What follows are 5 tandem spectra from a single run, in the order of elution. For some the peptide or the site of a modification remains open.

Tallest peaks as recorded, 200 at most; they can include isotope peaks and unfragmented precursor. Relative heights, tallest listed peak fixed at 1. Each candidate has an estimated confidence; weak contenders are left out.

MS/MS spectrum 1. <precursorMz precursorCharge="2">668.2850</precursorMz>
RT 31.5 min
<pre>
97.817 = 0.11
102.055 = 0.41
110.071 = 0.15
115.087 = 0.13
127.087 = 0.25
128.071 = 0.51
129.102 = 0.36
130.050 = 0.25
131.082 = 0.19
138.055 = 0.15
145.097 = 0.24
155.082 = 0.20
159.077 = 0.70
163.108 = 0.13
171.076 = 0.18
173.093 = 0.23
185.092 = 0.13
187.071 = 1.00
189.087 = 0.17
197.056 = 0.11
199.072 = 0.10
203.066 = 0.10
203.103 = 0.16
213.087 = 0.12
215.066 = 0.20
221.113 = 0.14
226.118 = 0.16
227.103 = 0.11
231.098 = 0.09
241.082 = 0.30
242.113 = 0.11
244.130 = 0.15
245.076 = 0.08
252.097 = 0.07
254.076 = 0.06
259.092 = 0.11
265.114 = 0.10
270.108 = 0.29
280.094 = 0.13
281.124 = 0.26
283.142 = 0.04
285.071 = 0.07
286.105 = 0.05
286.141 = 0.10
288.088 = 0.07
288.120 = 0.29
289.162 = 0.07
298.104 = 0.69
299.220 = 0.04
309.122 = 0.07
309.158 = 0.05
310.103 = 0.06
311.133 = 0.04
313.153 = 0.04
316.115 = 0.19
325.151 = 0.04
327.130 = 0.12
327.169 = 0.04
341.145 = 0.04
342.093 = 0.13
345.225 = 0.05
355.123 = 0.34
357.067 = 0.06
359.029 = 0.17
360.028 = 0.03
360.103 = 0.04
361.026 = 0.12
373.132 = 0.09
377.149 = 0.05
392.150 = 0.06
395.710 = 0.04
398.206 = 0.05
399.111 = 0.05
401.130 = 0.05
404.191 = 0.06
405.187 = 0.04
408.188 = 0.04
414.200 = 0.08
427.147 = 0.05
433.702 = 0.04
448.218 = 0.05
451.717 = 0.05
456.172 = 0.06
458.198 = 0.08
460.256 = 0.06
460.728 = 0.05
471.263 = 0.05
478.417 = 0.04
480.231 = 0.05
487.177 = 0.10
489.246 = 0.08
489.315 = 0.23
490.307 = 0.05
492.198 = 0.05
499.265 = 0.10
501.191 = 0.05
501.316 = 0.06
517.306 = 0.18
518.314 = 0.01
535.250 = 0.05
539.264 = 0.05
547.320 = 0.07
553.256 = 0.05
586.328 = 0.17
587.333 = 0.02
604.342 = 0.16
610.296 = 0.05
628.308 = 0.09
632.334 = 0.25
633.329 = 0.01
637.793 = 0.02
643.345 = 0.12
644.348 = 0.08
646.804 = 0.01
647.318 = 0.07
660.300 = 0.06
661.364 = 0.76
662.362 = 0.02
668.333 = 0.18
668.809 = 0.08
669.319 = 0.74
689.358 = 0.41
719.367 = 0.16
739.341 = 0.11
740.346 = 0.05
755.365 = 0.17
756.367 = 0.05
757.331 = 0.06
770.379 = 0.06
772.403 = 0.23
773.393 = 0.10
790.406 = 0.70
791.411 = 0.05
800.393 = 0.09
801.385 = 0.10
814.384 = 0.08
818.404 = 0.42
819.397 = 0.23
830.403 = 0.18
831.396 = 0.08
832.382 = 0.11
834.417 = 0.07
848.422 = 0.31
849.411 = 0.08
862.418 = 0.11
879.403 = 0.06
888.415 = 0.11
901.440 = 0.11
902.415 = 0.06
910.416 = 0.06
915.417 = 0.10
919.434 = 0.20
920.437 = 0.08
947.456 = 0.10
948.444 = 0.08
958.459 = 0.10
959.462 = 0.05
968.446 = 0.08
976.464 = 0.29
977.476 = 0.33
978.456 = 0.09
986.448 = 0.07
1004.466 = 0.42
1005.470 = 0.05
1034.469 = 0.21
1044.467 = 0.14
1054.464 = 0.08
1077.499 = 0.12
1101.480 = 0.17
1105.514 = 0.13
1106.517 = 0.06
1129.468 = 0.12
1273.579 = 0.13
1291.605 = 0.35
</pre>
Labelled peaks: none made
Assignment: no peptide assigned

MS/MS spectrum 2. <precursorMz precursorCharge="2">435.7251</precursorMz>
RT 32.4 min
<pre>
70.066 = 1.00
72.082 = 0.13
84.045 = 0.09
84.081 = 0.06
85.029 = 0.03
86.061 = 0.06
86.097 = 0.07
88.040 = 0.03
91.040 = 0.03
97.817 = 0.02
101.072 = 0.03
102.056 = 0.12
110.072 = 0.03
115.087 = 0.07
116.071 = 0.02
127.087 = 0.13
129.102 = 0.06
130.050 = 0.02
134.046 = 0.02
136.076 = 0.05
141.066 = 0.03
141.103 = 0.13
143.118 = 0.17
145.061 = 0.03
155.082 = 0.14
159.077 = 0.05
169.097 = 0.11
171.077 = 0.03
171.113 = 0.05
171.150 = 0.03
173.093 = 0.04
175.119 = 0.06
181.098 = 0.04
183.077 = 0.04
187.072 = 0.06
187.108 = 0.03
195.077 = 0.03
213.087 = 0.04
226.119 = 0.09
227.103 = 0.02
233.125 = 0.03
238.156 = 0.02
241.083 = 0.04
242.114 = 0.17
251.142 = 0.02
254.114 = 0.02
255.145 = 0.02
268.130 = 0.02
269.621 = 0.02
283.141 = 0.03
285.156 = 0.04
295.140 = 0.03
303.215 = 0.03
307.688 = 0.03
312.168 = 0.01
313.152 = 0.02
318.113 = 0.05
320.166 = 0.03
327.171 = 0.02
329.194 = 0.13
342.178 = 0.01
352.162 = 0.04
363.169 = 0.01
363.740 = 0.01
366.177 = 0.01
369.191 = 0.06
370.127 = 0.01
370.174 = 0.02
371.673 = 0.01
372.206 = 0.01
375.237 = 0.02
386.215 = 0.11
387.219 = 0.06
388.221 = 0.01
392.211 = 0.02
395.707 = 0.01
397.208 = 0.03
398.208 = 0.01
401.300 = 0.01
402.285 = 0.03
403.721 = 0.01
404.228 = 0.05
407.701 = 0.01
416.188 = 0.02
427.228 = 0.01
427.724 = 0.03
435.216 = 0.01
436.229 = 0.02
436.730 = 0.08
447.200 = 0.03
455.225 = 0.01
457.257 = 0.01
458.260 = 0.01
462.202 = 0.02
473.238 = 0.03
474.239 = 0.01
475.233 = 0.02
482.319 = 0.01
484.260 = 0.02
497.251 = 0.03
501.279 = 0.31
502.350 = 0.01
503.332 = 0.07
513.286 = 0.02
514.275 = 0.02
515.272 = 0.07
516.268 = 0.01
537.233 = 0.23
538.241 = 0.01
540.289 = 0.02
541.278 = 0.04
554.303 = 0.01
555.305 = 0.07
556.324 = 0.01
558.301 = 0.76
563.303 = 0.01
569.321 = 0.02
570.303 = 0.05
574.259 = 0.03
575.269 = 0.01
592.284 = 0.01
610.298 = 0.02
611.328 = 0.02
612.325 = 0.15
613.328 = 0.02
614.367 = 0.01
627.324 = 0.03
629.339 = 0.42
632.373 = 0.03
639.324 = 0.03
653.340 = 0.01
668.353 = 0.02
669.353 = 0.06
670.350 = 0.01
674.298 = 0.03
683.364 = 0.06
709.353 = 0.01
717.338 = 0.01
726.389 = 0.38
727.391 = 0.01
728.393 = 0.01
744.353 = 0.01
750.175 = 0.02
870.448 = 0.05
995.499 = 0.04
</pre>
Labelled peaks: y1 = 175.119, y4 = 404.228, y5 = 501.279, y5++ = 251.142, y6 = 558.301, y7 = 629.339, y8 = 726.389, y9++ = 392.211, b2 = 145.061, b3 = 242.114, b4 = 313.152, b5 = 370.174, y4-H2O = 386.215, y5-NH3 = 484.260, y6-H2O = 540.289, y6-NH3 = 541.278, y7-H2O = 611.328, b4-H2O = 295.140, b5-H2O = 352.162, a4 = 285.156, a5 = 342.178, precursor = 870.448, int GP-CO = 127.087, int TG-H2O = 141.066, int PA-CO = 141.103, int GP = 155.082, int TG = 159.077, int PA = 169.097, int GPA = 226.119, int GPAG = 283.141, Imm-P = 70.066, y4-H2O isotope = 387.219, y4-H2O 2nd isotope = 388.221, y8 isotope = 727.391
Assignment: SGPAGPTGAR
Match probability: 98%
Modifications: none
Chemical formula: C35H59N13O13
Error: +0.1 ppm
Protein match: Collagen alpha-1(I) chain (COL1A1, P02452)

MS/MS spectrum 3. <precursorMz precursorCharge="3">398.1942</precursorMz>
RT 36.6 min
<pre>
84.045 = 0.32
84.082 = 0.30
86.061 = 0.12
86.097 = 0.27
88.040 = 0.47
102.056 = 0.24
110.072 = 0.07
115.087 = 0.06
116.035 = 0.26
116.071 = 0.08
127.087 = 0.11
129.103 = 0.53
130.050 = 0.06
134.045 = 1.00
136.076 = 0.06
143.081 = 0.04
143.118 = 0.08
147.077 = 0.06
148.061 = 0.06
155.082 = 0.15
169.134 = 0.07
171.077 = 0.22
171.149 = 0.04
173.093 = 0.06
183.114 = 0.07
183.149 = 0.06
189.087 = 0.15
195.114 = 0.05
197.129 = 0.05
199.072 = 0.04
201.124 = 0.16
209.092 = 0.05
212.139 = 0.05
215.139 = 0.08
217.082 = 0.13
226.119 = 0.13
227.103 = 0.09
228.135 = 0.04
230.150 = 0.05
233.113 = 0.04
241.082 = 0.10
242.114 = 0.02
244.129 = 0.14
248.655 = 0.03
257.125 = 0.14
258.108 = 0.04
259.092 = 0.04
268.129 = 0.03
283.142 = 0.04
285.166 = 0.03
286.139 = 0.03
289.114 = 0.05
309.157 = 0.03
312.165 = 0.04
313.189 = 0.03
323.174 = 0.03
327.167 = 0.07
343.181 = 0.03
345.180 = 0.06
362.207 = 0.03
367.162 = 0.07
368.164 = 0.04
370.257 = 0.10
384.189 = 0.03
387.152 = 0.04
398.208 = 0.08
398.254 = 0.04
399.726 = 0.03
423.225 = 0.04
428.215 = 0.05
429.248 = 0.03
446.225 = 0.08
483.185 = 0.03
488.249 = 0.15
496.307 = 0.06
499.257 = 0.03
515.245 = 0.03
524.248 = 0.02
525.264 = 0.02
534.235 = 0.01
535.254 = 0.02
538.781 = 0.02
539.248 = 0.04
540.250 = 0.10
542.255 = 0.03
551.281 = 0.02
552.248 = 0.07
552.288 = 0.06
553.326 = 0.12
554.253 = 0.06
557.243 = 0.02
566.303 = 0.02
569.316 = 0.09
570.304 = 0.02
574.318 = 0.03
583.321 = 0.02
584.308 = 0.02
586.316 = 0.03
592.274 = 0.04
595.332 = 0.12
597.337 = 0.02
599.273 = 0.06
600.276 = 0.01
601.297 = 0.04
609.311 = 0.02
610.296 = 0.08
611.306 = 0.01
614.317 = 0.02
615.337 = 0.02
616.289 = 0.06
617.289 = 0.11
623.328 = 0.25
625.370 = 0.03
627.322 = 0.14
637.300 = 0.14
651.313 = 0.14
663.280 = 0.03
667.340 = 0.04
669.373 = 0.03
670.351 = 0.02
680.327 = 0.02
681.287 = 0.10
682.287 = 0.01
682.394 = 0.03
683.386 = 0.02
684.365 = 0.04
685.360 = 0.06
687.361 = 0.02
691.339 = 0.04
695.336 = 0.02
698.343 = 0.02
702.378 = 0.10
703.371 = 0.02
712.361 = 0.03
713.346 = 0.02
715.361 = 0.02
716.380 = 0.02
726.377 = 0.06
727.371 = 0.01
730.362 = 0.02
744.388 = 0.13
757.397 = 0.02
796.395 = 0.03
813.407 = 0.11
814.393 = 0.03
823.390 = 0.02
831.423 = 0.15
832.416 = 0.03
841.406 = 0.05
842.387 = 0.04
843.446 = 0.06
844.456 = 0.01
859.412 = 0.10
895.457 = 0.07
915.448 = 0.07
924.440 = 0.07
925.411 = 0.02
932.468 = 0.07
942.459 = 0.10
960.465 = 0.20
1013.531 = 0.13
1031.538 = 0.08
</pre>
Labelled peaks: y1 = 134.045, y2 = 233.113, b2 = 217.082, b3 = 345.180, b3++ = 173.093, b4 = 446.225, b5 = 574.318, b6 = 702.378, b7 = 831.423, b8 = 960.465, y1-H2O = 116.035, b2-H2O = 199.072, b3-H2O = 327.167, b4-H2O = 428.215, b6-H2O = 684.365, b6-NH3 = 685.360, b6-NH3++ = 343.181, b7-H2O = 813.407, b7-NH3 = 814.393, b8-H2O = 942.459, a2 = 189.087, a8 = 932.468, int QEE = 387.152, int KQEE = 515.245, Imm-E-H2O = 84.045, Imm-K-NH3 = 84.082, Imm-D = 88.040, Imm-E = 102.056
Assignment: TDKTKQEEVD
Match probability: 99%
Modifications: none
Chemical formula: C48H81N13O22
Error: -1.0 ppm
Protein match: Amelogenin, Y isoform (AMELY, Q99218)

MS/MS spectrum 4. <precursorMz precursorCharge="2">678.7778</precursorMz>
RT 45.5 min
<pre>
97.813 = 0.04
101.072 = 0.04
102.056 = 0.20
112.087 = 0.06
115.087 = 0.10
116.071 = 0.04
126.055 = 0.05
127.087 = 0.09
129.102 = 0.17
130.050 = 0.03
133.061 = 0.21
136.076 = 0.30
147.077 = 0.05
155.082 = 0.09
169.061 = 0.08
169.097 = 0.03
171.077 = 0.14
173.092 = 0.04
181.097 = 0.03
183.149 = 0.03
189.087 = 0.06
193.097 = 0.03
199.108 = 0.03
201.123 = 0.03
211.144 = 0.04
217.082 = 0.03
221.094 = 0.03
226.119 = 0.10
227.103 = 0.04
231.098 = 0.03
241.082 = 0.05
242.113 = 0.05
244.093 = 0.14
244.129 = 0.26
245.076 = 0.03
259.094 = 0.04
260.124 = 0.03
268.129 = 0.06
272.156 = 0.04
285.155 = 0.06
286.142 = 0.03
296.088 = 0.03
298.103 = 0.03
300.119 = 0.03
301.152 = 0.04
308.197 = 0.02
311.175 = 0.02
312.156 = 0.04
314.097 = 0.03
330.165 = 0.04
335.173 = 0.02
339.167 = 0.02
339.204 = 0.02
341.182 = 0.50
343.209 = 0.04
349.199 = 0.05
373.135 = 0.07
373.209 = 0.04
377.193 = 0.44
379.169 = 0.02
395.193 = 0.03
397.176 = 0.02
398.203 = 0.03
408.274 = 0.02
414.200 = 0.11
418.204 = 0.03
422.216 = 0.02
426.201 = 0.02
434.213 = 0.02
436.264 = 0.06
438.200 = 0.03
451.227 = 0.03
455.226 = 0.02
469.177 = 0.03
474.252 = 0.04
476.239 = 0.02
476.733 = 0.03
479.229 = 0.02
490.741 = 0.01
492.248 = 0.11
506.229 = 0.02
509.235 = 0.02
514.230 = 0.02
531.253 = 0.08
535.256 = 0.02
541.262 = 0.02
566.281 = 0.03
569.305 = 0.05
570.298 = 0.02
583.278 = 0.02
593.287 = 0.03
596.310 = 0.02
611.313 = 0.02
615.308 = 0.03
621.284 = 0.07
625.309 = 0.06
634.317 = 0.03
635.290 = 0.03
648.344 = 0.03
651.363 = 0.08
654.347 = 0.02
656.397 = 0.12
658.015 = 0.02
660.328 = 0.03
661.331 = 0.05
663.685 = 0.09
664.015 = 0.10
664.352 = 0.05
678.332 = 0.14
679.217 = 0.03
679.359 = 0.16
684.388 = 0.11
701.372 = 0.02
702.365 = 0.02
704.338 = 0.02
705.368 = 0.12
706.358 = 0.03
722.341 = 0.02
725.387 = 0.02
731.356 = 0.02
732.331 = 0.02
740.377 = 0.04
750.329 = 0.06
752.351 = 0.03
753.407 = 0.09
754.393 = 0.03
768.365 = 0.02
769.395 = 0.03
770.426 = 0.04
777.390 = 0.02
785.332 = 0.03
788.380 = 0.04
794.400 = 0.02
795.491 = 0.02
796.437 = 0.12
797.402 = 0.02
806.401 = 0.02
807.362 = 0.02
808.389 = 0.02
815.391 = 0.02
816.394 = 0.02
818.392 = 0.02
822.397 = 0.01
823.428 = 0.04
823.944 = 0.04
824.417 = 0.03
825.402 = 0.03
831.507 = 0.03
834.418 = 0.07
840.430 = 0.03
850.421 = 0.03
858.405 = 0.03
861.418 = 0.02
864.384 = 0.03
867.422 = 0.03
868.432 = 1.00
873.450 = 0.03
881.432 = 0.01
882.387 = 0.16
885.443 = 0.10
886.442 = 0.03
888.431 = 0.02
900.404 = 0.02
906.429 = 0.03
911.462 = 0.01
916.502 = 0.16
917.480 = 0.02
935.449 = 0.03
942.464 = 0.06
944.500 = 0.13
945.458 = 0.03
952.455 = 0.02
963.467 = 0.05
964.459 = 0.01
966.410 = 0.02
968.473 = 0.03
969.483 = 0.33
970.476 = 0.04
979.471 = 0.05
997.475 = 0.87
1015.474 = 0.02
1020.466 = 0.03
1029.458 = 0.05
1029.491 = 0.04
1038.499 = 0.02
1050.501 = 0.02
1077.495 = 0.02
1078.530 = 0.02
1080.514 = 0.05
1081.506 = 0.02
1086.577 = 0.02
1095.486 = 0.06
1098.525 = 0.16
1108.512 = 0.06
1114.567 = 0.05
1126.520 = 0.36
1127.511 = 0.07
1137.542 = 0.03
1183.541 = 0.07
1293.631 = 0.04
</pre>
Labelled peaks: none made
Assignment: unknown

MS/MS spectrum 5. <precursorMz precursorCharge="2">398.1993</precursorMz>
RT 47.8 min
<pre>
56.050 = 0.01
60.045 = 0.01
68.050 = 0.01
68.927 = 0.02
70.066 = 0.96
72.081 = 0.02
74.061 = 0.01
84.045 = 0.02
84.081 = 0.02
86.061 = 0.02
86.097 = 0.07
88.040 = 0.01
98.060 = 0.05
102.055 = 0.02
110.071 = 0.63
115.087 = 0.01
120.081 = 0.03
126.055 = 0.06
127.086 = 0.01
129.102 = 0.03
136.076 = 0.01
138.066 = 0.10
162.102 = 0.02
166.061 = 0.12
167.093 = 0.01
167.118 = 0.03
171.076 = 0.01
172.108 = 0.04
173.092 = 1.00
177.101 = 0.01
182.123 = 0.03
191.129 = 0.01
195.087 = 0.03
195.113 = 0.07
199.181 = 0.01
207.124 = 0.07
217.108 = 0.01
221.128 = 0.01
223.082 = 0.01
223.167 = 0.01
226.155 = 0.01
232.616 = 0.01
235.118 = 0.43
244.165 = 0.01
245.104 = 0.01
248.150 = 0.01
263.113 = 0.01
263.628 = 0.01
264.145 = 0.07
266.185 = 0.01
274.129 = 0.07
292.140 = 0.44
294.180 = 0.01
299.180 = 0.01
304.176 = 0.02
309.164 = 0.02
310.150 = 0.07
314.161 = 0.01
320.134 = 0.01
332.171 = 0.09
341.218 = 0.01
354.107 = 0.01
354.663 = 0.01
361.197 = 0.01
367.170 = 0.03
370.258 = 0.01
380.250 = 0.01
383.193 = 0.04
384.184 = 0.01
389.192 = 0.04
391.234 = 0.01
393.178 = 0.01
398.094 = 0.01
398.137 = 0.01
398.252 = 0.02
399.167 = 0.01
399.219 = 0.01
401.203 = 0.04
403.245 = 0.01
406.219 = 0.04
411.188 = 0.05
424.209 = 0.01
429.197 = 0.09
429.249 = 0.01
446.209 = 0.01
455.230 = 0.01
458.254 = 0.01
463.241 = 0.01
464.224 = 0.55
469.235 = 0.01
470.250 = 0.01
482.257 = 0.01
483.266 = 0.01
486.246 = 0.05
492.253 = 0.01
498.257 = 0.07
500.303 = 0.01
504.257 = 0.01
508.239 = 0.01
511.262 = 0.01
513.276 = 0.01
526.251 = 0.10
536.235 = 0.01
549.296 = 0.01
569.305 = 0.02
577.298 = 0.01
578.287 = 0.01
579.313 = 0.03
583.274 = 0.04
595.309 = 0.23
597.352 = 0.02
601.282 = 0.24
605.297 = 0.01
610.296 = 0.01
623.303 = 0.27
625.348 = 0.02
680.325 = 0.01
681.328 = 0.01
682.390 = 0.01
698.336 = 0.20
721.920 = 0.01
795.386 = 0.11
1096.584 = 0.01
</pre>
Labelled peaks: y2 = 173.092, y3 = 310.150, y4 = 367.170, y5 = 464.224, y5++ = 232.616, y6 = 601.282, y7 = 698.336, b2 = 195.113, b3 = 332.171, b5 = 486.246, b6 = 623.303, y3-H2O = 292.140, b2-H2O = 177.101, b3-H2O = 314.161, b6-H2O = 605.297, a2 = 167.118, a3 = 304.176, a5 = 458.254, a6 = 595.309, precursor-H2O++ = 389.192, precursor = 795.386, int GH-CO = 167.093, int GH = 195.087, int PH-CO = 207.124, int PH = 235.118, int HPGH = 429.197, int PHPGH = 526.251, Imm-P = 70.066, Imm-H = 110.071
Assignment: PPHPGHPG
Match probability: 90%
Modifications: none
Chemical formula: C36H50N12O9
Error: +2.1 ppm

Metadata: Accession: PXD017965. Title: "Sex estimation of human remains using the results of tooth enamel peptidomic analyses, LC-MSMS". Sample: Homo sapiens. Sample details: material: tooth enamel (archaeological remains). These are peptides measured without any protease digest. Data acquired on Q Exactive.